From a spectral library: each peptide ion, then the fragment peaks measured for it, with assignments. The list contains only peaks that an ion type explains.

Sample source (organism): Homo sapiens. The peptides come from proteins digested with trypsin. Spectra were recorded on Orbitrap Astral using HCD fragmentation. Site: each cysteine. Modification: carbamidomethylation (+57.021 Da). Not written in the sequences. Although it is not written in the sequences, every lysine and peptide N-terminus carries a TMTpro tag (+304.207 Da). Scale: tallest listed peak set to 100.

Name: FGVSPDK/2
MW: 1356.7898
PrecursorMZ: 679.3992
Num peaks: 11
305.215 20 intact tag
451.319 73 y1
452.284 48 b1
509.304 52 b2
580.377 14 a3
608.372 43 b3
663.401 100 y3
695.408 57 b4
750.429 39 y4
906.524 44 y6
907.486 20 b6
Assignment confidence: probable